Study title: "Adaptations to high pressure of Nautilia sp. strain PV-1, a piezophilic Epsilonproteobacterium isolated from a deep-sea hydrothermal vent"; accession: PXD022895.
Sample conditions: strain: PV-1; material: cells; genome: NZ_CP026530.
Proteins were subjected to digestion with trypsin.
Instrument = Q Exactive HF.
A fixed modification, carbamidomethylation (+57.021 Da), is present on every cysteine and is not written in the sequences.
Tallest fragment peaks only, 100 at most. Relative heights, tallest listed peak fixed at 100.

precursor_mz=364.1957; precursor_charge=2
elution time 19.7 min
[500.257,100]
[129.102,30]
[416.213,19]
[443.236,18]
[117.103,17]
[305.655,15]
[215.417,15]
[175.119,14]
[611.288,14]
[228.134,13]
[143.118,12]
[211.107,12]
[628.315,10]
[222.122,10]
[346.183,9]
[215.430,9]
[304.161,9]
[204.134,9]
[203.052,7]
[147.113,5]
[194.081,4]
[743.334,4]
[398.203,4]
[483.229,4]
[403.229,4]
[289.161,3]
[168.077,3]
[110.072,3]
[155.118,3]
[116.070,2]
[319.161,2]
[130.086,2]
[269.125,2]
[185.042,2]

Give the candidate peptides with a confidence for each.
- VQGPGGGR | confident, 99%

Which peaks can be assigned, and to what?
m/z 175.119: y(1)
m/z 211.107: b(2)-NH3
m/z 222.122: y(5)^2
m/z 228.134: b(2)
m/z 269.125: internal GPGG
m/z 289.161: y(3)
m/z 346.183: y(4)
m/z 443.236: y(5)
m/z 483.229: y(6)-NH3
m/z 500.257: y(6)
m/z 611.288: y(7)-NH3
m/z 628.315: y(7)

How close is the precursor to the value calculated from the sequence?
The theoretical m/z is 364.1959, which gives an error of -0.6 ppm.

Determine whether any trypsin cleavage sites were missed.
There are none.

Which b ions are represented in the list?
b2.

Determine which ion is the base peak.
The peak at m/z 500.257 is assigned to y(6), which represents the last 6 residues (GPGGGR), charge 1+.